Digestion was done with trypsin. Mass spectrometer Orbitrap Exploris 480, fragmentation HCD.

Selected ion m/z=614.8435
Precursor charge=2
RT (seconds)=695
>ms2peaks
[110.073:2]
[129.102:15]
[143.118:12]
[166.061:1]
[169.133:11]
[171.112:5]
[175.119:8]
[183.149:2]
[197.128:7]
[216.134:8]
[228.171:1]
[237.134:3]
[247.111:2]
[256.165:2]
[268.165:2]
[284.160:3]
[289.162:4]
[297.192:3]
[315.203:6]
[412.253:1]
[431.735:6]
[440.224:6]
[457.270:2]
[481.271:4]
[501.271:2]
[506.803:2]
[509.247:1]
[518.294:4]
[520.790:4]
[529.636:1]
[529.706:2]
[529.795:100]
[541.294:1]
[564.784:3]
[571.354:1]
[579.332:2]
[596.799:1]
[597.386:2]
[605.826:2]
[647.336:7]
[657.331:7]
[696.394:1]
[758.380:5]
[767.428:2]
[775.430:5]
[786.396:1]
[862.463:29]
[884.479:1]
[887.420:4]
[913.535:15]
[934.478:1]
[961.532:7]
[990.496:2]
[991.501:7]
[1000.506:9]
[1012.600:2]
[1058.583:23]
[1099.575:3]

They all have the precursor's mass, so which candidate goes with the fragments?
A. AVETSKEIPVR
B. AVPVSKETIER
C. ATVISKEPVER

Option B: AVPVSKETIER. Matched b and y fragment ions: 5 for A, 13 for B and 2 for C.

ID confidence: strong
Labelled peaks:
y1	175.12
y4	518.29
y5	647.34
y6	775.43
y7	862.46
y7++	431.74
y8	961.53
y8++	481.27
y9	1058.58
y9++	529.80
y10++	579.33
b2	171.11
b3	268.17
y4-NH3	501.27
y9-H2O++	520.79
a2	143.12
int VP-CO	169.13
int VP	197.13
int PVS	284.16
int PVSKE	541.29
Likely co-fragmented peptide: SKVPLKDELAK/2 at m/z 614.37, with b2 216.13, b3 315.20, b4 412.25, y8 913.54, y9 1012.60